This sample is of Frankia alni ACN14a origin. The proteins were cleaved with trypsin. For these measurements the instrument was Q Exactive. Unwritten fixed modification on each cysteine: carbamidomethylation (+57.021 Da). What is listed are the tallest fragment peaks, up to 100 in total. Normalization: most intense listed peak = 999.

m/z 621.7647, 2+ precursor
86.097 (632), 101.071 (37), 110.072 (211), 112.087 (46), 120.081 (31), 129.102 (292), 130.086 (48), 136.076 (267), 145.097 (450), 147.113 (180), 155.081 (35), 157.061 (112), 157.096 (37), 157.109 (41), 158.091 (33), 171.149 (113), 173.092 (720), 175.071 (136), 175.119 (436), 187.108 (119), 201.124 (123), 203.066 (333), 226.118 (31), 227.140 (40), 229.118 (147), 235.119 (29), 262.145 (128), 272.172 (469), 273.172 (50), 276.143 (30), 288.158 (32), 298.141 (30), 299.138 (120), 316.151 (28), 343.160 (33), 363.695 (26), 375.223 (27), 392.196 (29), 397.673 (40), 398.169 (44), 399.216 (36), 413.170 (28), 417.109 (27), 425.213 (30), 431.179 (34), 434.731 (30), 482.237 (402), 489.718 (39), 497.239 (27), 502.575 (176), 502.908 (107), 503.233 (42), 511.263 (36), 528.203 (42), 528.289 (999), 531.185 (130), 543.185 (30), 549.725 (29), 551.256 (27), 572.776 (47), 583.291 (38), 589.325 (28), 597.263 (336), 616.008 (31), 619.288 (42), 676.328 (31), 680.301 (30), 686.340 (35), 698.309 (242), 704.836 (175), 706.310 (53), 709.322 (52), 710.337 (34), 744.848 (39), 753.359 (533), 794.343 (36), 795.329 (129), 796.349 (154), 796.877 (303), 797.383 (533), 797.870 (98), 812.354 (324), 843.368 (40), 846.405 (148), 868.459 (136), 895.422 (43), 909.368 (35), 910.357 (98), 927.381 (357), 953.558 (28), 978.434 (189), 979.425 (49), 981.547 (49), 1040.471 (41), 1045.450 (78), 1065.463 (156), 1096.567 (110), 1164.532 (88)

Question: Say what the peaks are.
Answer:
175.119  y1 +R
425.213  y3 +YS
482.237  y4 +G
597.263  y5 +N[Deamidated]
299.138  y5^2+
698.309  y6 +T
812.354  y7 +N
927.381  y8 +D
1040.471  y9 +L
203.066  b2 +SD
316.151  b3 +L
431.179  b4 +D
157.109  y1-18
158.091  y1-17
680.301  y6-18
794.343  y7-18
795.329  y7-17
397.673  y7-18^2+
398.169  y7-17^2+
909.368  y8-18
910.357  y8-17
298.141  b3-18
413.170  b4-18
175.071  a2
288.158  a3
343.160  internal-LDN
86.097  imm(L/I)
112.087  imm(R-17)
136.076  imm(Y)

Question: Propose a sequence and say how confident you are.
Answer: SDLDNTN[Deamidated]GYSR [0.99]

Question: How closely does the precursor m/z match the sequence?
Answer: Computed m/z 621.7653, giving -0.9 ppm error.

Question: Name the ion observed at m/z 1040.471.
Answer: m/z 1040.471 is identified as y9, representing the last 9 residues (LDNTNGYSR), charge 1+.

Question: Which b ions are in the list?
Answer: b2, b3 and b4.

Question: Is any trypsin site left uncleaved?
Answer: Missed sites: 0.